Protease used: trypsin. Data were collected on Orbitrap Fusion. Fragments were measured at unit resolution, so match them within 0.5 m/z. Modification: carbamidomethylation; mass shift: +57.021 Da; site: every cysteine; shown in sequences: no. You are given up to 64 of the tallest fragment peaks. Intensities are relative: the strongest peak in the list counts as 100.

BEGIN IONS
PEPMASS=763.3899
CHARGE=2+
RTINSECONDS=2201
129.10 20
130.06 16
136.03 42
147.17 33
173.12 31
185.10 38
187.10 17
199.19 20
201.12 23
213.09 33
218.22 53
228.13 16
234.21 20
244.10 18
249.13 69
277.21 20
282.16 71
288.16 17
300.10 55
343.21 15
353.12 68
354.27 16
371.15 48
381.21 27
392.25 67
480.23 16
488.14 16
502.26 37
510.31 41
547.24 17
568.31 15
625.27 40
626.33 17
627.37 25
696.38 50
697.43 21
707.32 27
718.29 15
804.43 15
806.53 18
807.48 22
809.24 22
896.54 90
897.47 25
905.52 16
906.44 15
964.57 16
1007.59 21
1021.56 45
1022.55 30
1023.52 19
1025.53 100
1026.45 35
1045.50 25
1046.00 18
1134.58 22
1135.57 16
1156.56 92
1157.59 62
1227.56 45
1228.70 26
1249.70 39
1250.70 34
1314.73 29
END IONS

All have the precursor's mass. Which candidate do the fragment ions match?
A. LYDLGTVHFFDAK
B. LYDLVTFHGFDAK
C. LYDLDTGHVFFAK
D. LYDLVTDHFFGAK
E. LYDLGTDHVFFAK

A, i.e. LYDLGTVHFFDAK. Count the b and y ions that match: 12 for A, 10 for B, 10 for C, 10 for D and 10 for E.

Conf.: 99%
Peak assignments:
129.10: y1-H2O
136.03: imm(Y)
147.17: y1
201.12: y2-NH3
218.22: y2
249.13: a2
277.21: b2
392.25: b3
480.23: y4
625.27: y11++
627.37: y5
964.57: y8
1021.56: y9
1022.55: y9 M+1
1134.58: y10
1135.57: y10 M+1
1249.70: y11
1250.70: y11 M+1